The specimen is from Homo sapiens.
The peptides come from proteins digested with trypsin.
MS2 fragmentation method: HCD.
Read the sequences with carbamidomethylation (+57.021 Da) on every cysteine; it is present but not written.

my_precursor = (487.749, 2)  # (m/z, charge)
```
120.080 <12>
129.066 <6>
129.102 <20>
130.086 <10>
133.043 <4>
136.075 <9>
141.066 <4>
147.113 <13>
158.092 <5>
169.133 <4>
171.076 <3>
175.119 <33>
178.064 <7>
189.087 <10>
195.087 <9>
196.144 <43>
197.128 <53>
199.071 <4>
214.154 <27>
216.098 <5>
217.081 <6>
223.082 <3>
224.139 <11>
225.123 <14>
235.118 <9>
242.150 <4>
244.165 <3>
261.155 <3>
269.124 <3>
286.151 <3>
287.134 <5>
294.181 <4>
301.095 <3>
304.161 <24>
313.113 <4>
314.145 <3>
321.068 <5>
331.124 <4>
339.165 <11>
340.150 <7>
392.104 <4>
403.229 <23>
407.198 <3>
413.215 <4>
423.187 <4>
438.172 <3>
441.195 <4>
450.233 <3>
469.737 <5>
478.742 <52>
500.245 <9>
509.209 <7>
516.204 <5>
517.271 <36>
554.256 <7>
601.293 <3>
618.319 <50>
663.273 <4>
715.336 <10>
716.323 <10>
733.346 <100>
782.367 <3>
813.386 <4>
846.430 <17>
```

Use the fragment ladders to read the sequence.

Precursor at m/z 487.749 and 2+, hence neutral mass 973.483 Da.

y series | from C-terminus | start H2O + H+ (19.018):
y1 175.119: +156.101 = R
y2 304.161: +129.042 = E
y3 403.229: +99.068 = V
y4 517.271: +114.042 = N
y5 618.319: +101.048 = T
y6 733.346: +115.027 = D
y7 846.430: +113.084 = L/I
From: last y ion; to: whole peptide (MH+); difference: 128.06 = Q

The peptide assignment is QLDTNVER, for which the calculated mass is 973.483 Da. Note that the steps do not separate L from I.

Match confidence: 0.99
Peak annotations: y1-NH3 = 158.092, y1 = 175.119, internal DT-CO = 189.087, internal DT-H2O = 199.071, a2 = 214.154, internal TN = 216.098, internal DT = 217.081, b2-H2O = 224.139, b2-NH3 = 225.123, b2 = 242.150, y2-H2O = 286.151, y2-NH3 = 287.134, y2 = 304.161, internal DTN-H2O = 313.113, internal DTN = 331.124, b3-H2O = 339.165, b3-NH3 = 340.150, y3 = 403.229, b4-NH3 = 441.195, prec-H2O++ = 478.742, y4-NH3 = 500.245, y4 = 517.271, b5-H2O = 554.256, y5-NH3 = 601.293, y5 = 618.319, y6-H2O = 715.336, y6-NH3 = 716.323, y6 = 733.346, b7-H2O = 782.367, y7 = 846.430